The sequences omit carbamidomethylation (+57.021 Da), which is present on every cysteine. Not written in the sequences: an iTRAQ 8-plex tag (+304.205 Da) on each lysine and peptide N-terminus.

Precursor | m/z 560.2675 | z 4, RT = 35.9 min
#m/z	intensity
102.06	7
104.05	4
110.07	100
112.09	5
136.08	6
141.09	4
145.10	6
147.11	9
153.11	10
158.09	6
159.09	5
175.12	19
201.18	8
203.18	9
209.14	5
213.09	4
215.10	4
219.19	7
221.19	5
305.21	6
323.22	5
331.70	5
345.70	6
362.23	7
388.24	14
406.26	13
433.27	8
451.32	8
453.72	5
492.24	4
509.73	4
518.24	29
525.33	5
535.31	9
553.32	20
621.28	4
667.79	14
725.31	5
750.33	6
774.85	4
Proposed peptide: TFHVDSPDEREEWMR, probability 99%
Modified residues: only the fixed ones | Chemical formula: C90[13C]7H144N27[15N]O31S | Calculated mass: 2237.0478 Da | Cleavages seen: 11 of 14 | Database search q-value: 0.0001 | Species: Capra hircus | Neutral mass: 2237.041 Da
Labelled peaks:
110.07 → immonium H
518.24 → y7 2+
553.32 → b2
175.12 → y1
667.79 → y10 2+
406.26 → b1
535.31 → b2-H2O
102.06 → immonium E
345.70 → b3 2+
158.09 → y1-NH3
750.33 → y5
159.09 → immonium W
525.33 → a2
453.72 → y6 2+
112.09 → immonium R-NH3
725.31 → y11 2+
492.24 → y3
215.10 → int(VD)
509.73 → y7-NH3 2+
621.28 → y4
104.05 → immonium M
213.09 → int(PD)
774.85 → y12 2+

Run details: The sample is from Capra hircus. Sample details: strain: Anhui white goat; material: ovary; itraq mix: prepubertal and pubertal ovaries. The peptides come from proteins digested with trypsin. Which instrument? Q Exactive HF.